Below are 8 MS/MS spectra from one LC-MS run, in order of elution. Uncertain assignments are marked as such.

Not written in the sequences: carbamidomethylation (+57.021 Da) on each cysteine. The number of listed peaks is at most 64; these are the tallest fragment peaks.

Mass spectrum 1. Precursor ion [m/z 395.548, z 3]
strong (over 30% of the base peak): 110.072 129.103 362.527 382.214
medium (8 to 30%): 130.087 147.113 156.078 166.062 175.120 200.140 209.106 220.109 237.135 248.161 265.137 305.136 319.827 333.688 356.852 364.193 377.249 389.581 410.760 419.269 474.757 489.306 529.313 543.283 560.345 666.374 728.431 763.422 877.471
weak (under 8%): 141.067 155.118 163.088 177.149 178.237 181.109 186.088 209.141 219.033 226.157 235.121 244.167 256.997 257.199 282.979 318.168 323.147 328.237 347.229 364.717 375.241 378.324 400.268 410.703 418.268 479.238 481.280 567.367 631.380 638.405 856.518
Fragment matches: Imm-H 110.07, y1-H2O 129.10, y1-NH3 130.09, y1 147.11, a2 209.14, y2-H2O 226.16, b2 237.14, y2 244.17, int(HAN) 323.15, y5(2+) 333.69, y9(3+) 362.53, y6(2+) 382.21, y3 400.27, y8(2+) 474.76, y4 529.31, y9(2+) 543.28, y5 666.37, y6 763.42, y7 877.47
Putative peptide: VHANPHERPK (secure)
Share of listed intensity explained: 54%
Cleavages seen: 9 of 9
Order not fixed by the main ion series: none

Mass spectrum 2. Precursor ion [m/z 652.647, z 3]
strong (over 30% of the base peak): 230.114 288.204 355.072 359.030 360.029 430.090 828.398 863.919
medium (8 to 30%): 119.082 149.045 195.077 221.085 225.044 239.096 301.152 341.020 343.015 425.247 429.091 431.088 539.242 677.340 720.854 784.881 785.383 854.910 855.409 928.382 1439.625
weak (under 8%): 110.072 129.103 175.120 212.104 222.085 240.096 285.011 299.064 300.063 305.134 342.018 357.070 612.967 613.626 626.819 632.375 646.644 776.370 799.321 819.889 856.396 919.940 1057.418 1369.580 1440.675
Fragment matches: Imm-H 110.07, y1 175.12, b2-H2O 212.10, b2 230.11, y2 288.20, b3 301.15, y10(2+) 626.82, prec-H2O(3+) 646.64, y11(2+) 677.34, y12(2+) 720.85, y13-NH3(2+) 776.37, y13(2+) 784.88, y13(2+) M+1 785.38, y14-NH3(2+) 819.89, y14(2+) 828.40, y15-H2O(2+) 854.91, y15-NH3(2+) 855.41, y15(2+) 863.92
Putative peptide: TQASQSTQAHENNRDIR (secure)
Share of listed intensity explained: 45%
Cleavages seen: 8 of 16
Order not fixed by the main ion series: T1-Q2, Q8-D15

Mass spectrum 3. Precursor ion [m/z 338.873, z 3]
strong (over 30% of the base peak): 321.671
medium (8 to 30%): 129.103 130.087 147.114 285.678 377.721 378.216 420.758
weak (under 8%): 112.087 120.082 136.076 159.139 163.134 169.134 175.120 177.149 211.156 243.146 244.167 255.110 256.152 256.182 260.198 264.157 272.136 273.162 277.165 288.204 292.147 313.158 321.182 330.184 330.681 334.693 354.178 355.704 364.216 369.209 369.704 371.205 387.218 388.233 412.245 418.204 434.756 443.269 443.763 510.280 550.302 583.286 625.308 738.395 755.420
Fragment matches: Imm-R-NH3 112.09, b2-NH3(2+) 120.08, y1-H2O 129.10, y1-NH3 130.09, y1 147.11, y2 260.20, b4(2+) 264.16, int(DR) 272.14, b5-NH3(2+) 313.16, b5(2+) 321.67, b3-NH3 354.18, b6-H2O(2+) 369.21, b6-NH3(2+) 369.70, b3 371.21, b6(2+) 378.22, b7(2+) 434.76, b4-NH3 510.28, b5-NH3 625.31, b6-NH3 738.40, b6 755.42
Putative peptide: RVDRDILK (secure)
Share of listed intensity explained: 63%
Cleavages seen: 5 of 7
Order not fixed by the main ion series: R1-D3

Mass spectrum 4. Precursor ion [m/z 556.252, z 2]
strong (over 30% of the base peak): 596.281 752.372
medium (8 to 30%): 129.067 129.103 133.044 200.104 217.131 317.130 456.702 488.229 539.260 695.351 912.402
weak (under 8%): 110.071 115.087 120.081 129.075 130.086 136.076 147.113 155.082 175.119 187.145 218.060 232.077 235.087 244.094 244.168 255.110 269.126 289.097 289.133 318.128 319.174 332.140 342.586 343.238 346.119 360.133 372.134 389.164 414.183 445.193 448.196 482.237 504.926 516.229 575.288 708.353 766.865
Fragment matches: y1-H2O 129.10, y1-NH3 130.09, y1 147.11, a3 332.14, b3 360.13, b5 516.23, y5 596.28, y6 695.35, y7 752.37
Putative peptide: EETGVSM[+15.9949]SQK (favoured)

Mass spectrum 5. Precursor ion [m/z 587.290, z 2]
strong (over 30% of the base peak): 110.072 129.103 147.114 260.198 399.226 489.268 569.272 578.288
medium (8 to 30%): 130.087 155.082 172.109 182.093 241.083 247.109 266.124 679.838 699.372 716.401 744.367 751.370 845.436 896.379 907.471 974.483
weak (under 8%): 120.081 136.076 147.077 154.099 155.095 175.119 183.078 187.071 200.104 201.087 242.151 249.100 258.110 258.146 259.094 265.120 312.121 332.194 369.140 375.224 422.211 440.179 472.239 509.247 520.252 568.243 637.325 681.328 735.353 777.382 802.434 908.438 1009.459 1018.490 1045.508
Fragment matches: y1-H2O 129.10, y1-NH3 130.09, y1 147.11, a2 172.11, b2-H2O 182.09, b2-NH3 183.08, b2 200.10, int(AE) 201.09, int(EE-H2O) 241.08, int(EQ) 258.11, int(EE) 259.09, y2 260.20, b3-NH3 312.12, y3 375.22, b4-H2O 440.18, y4-NH3 472.24, y4 489.27, b5-H2O 568.24, prec-H2O(2+) 578.29, y6-NH3 699.37, y6 716.40, y7 845.44, b8-H2O 896.38, y8 974.48, b9-H2O 1009.46
Putative peptide: QAEEQVNDLK (secure)
Share of listed intensity explained: 51%
Cleavages seen: 7 of 9
Order not fixed by the main ion series: Q1-A2, Q5-V6

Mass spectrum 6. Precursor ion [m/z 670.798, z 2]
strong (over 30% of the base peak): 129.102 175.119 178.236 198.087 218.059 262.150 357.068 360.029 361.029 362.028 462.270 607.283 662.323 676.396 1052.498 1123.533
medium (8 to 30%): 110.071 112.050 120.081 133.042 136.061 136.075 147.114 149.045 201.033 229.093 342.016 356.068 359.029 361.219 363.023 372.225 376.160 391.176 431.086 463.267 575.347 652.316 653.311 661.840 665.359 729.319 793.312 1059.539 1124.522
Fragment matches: Imm-C(cam) 133.04, y1 175.12, b2 218.06, y2 262.15, y3 361.22, y4 462.27, y5 575.35, y6 676.40, y9 1052.50, y10-CH4SO 1059.54, y10 1123.53
Putative peptide: GCADNM[+15.9949]TLTVSR (secure)
Share of listed intensity explained: 34%
Cleavages seen: 8 of 11
Order not fixed by the main ion series: G1-C2, D4-M6

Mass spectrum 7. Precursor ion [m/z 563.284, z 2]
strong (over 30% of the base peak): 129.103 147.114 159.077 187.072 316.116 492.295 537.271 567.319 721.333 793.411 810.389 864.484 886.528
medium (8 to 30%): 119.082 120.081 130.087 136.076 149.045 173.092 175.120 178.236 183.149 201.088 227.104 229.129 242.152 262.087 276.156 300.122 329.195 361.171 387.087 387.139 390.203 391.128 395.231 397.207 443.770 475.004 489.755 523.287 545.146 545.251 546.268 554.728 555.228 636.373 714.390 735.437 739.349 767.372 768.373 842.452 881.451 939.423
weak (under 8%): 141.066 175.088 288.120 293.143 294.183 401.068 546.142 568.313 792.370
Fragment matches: Imm-F 120.08, y1-H2O 129.10, y1-NH3 130.09, y1 147.11, b2 262.09, y2 294.18, b3 391.13, y3 395.23, y4 523.29, y5 636.37, y6 735.44, y7 864.48
Putative peptide: TCEVLQTFK (probable)
Share of listed intensity explained: 17%
Cleavages seen: 7 of 8
Order not fixed by the main ion series: T1-C2

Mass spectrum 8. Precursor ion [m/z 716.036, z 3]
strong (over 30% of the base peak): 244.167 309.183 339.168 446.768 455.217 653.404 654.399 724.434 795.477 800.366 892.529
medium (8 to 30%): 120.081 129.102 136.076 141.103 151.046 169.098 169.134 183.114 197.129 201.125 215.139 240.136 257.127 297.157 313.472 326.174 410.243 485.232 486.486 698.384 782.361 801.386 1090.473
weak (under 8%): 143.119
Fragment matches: y1-H2O 129.10, int(PA-CO) 141.10, int(PA) 169.10, int(PV-CO) 169.13, int(PV) 197.13, a2 201.13, int(PAA) 240.14, y2 244.17, int(QQ) 257.13, int(PAQ) 297.16, int(PVE) 326.17, b3-H2O 339.17, int(PAQL) 410.24, y9(2+) 446.77, int(PVEE) 455.22, b4 485.23, y6 653.40, y7 724.43, b7-H2O 782.36, y8 795.48, b7 800.37, y9 892.53
Putative peptide: EVQQPSMPVEEPAAPAQLPK (probable)
Share of listed intensity explained: 74%
Cleavages seen: 7 of 19
Order not fixed by the main ion series: E1-Q4, P5-M7, P8-E11, P15-L18, P19-K20

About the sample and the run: The analysed material came from Mus musculus. The study separates dormant and active mouse hematopoietic stem cells using a G0 marker and examines how basal cytoplasmic calcium regulates dormancy. Proteomic runs of hematopoietic stem cells were acquired. Sample details: material: hematopoietic stem cells. The peptides result from digestion with trypsin. Spectra from Orbitrap Fusion Lumos.